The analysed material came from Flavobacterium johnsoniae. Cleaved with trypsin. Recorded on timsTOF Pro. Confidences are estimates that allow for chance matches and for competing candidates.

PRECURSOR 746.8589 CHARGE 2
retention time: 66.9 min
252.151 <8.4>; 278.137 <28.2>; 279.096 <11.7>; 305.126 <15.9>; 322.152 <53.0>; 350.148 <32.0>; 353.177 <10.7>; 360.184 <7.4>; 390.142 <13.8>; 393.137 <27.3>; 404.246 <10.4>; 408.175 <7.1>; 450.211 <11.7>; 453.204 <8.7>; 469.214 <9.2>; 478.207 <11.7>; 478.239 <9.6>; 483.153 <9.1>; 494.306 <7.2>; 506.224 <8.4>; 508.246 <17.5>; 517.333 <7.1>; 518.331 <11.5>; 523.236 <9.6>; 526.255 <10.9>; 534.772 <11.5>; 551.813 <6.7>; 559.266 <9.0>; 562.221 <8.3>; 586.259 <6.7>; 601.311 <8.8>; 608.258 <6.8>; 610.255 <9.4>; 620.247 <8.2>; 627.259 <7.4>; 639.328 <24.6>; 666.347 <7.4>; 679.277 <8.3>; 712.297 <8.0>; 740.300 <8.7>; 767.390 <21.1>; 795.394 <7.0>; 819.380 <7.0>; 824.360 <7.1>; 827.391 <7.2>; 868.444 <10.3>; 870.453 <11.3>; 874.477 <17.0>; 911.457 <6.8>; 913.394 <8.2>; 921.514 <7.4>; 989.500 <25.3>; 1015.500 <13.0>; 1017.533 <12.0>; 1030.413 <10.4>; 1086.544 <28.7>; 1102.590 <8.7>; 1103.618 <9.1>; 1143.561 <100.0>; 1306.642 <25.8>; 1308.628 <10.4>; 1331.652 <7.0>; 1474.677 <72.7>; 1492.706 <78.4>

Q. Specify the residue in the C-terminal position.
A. K, that is, lysine.

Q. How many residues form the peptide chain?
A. 12 residues.

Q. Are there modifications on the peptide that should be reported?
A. No, nothing to report.

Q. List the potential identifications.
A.
#1 WYGAFTQLEYSK (high, 99%)

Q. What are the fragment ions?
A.
* 322.152 = a2+
* 350.148 = b2+
* 450.211 = a4+
* 478.207 = b4+
* 508.246 = y4-H2O+
* 526.255 = y4+
* 534.772 = y9-H2O++
* 639.328 = y5+
* 767.390 = y6+
* 868.444 = y7+
* 1015.500 = y8+
* 1086.544 = y9+
* 1143.561 = y10+
* 1306.642 = y11+
* 1492.706 = parent+

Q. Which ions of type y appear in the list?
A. y4, y5, y6, y7, y8, y9, y10 and y11.